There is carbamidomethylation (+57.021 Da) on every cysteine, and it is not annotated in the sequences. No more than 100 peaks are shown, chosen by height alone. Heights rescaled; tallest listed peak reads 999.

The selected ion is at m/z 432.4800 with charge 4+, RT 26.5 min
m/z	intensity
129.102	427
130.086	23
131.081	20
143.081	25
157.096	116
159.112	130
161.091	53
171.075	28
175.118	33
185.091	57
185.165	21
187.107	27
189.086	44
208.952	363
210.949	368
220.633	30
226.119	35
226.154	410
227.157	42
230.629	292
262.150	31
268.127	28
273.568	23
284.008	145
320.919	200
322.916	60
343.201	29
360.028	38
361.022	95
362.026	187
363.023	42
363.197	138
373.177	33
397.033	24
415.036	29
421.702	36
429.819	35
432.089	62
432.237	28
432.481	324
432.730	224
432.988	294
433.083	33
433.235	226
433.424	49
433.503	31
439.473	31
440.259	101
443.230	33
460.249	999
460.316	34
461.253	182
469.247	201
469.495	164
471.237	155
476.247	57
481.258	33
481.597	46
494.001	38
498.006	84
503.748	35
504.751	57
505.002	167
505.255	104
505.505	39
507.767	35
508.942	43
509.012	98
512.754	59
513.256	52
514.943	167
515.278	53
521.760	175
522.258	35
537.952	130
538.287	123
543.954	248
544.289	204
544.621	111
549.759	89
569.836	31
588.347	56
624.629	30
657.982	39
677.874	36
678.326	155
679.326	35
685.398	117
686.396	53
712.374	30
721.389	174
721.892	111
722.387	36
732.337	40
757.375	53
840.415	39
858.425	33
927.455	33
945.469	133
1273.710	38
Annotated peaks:
| m/z | ion |
|---|---|
| 175.118 | y1 |
| 262.150 | y2 |
| 363.197 | y3 |
| 460.249 | y4 |
| 230.629 | y4++ |
| 588.347 | y5 |
| 685.398 | y6 |
| 343.201 | y6++ |
| 569.836 | y10++ |
| 677.874 | y12++ |
| 721.389 | y13++ |
| 481.258 | y13+++ |
| 514.943 | y14+++ |
| 543.954 | y15+++ |
| 185.091 | b2 |
| 421.702 | b8++ |
| 471.237 | b9++ |
| 521.760 | b10++ |
| 268.127 | b3-H2O |
| 512.754 | b10-H2O++ |
| 157.096 | a2 |
| 432.481 | precursor++++ |
| 432.730 | precursor++++ 13C |
| 461.253 | y4 13C |
| 481.597 | y13+++ 13C |
| 513.256 | b10-H2O++ 13C |
| 515.278 | y14+++ 13C |
| 522.258 | b10++ 13C |
| 544.289 | y15+++ 13C |
| 544.621 | y15+++ 13C2 |
| 686.396 | y6 13C |
| 721.892 | y13++ 13C |
Likeliest peptide: PSTSTDRPVTPKPTSR
P(correct): 0.99
Modifications: none | Formula: C72H123N23O26 | Calculated monoisotopic mass: 1725.9010 Da | Matched intensity: 42% | Backbone bonds with an ion: 13 of 15 | Taxon: Homo sapiens | Precursor neutral mass: 1725.891 Da | Stretches of unproven order: T5-D6, R7-P8

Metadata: In terms of species, the sample is from Homo sapiens. The digesting enzyme was trypsin. Fragmentation = HCD.